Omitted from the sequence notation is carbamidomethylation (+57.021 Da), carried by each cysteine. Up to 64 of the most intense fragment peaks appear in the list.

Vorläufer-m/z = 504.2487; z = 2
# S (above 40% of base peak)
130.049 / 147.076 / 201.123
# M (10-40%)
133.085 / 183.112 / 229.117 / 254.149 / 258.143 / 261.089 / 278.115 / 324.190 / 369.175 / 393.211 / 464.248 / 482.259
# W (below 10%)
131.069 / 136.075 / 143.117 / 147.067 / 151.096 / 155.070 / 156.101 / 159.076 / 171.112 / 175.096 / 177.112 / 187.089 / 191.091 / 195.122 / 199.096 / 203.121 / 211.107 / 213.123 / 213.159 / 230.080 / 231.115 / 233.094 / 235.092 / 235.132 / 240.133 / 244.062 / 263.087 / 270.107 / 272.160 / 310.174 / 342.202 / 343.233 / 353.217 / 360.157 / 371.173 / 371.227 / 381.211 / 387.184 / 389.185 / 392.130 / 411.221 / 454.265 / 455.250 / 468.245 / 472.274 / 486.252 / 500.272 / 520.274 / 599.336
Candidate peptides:
1. EVLSAVMMQ - high
Theoretical neutral mass: 1006.4827 Da
Precursor mass error: +0.1 ppm
Explained intensity: 68%
Bond coverage: 6 of 8
Observed mass: 1006.483 Da
Termini: one end was not made by the enzyme
Peak labels: {"130.049": "y1-17", "143.117": "int. AV-28", "147.076": "y1", "159.076": "int. SA", "171.112": "int. AV", "201.123": "a2", "203.121": "int. VM-28", "211.107": "b2-18", "213.159": "int. VL", "229.117": "b2", "231.115": "int. VM", "235.092": "int. MM-28", "240.133": "int. SAV-18", "254.149": "int. LSA-18", "258.143": "int. SAV", "261.089": "y2-17", "263.087": "int. MM", "272.160": "int. LSA", "278.115": "y2", "324.190": "b3-18", "342.202": "b3", "371.227": "int. VLSA", "389.185": "int. SAVM", "392.130": "y3-17", "411.221": "b4-18", "472.274": "a5", "482.259": "b5-18", "500.272": "b5", "599.336": "b6"}

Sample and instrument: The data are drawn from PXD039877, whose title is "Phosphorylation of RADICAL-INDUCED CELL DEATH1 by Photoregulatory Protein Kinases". Origin (species): Arabidopsis thaliana. Experimental condition: material: recombinant GST-RCD1 protein; treatment: in vitro kinase assay with GST-PPK4; extract: TiO2 phosphopeptide enrichment. Proteins were subjected to digestion with trypsin. Spectra were recorded on Q Exactive HF using HCD fragmentation.